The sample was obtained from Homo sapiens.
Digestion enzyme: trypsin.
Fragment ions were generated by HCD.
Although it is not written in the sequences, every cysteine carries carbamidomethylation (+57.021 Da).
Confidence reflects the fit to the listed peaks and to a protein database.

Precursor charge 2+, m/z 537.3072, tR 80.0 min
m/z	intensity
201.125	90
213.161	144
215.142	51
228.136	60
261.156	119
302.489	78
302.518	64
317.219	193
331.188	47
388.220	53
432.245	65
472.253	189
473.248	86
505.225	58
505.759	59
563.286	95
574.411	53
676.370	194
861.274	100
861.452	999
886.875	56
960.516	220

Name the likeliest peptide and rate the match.
1) IVGQLMDGLK (very high)

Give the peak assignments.
y3 = 317.219, y4 = 432.245, y5 = 563.286, y6 = 676.370, y8 = 861.452, y9 = 960.516, b2 = 213.161, y9-NH3(2+) = 472.253

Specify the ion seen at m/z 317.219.
Identity of m/z 317.219: y3 - the last 3 residues (GLK), charge 1+.

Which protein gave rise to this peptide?
Autotaxin (ENPP2, Q13822), residues 335 to 344.

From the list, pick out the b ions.
b2.

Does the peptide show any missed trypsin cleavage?
None.